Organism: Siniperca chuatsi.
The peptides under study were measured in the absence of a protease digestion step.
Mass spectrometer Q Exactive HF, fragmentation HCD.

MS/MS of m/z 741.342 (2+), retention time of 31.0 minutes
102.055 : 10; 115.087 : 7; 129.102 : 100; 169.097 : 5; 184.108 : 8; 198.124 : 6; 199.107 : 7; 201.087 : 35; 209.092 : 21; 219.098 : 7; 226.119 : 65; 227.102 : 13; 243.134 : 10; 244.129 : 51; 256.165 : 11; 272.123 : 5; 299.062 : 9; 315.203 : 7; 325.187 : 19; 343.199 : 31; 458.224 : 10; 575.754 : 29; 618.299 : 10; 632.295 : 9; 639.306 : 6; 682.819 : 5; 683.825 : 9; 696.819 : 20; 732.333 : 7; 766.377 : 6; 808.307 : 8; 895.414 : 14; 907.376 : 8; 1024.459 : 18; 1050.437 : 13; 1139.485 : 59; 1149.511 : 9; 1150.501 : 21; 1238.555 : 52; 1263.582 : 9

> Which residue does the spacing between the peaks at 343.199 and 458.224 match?
The difference is 115.025, which corresponds to aspartate (D), residue mass 115.027.

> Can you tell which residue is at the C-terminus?
Alanine, A.

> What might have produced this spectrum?
- DKVDEERYDLEA - 0.99

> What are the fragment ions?
102.055 immonium E, 201.087 y2-H2O, 219.098 y2, 226.119 b2-H2O, 227.102 b2-NH3, 243.134 LE internal, 244.129 b2, 315.203 a3, 325.187 b3-H2O, 343.199 b3, 458.224 b4, 575.754 b9 2+, 632.295 b10 2+, 683.825 y11 2+, 696.819 b11 2+, 732.333 prec-H2O 2+, 766.377 y6, 895.414 y7, 1024.459 y8, 1139.485 y9, 1150.501 b9, 1238.555 y10, 1263.582 b10

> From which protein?
Troponin I (B9VJM2), residues 69 to 80.

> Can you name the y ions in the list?
y2, y6, y7, y8, y9, y10 and y11.

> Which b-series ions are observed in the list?
b2, b3, b4, b9, b10 and b11.